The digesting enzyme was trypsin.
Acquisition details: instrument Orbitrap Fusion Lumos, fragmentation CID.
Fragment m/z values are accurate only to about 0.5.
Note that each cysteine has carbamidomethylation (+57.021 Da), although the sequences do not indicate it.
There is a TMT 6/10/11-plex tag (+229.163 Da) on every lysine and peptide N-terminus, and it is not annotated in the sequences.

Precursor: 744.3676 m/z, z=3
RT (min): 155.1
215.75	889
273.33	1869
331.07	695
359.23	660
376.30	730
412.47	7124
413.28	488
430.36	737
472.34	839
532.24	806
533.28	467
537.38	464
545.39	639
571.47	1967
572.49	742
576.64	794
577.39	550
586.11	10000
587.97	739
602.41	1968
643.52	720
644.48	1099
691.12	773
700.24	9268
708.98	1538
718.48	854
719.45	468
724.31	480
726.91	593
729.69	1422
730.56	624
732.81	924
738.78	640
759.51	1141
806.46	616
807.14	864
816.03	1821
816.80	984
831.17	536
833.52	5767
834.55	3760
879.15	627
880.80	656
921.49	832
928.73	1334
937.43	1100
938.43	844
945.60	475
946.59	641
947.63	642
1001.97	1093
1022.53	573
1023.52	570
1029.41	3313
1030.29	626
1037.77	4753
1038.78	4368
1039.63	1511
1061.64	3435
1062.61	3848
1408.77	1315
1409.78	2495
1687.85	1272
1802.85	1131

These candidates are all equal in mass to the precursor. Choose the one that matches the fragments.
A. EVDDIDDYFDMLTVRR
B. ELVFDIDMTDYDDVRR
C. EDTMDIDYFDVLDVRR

B

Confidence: confident, 99%
Matched peaks: y3^2 = 215.75 | y4^2 = 273.33 | b1 = 359.23 | y6^2 = 412.47 | y3 = 430.36 | b2 = 472.34 | y4 = 545.39 | b3 = 571.47 | b3 isotope = 572.49 | y9^2 = 586.11 | b8-H2O^2 = 587.97 | y11-H2O^2 = 691.12 | y11^2 = 700.24 | b4 = 718.48 | b4 isotope = 719.45 | parent-H2O^3 = 738.78 | y6-NH3 = 806.46 | y13^2 = 831.17 | b5 = 833.52 | b5 isotope = 834.55 | y14^2 = 880.80 | y7-NH3 = 921.49 | y15-NH3^2 or b6-H2O = 928.73 | y15^2 = 937.43 | b6 = 946.59 | y8-NH3 = 1022.53 | b15^2 = 1029.41 | b7 = 1061.64 | b10 = 1408.77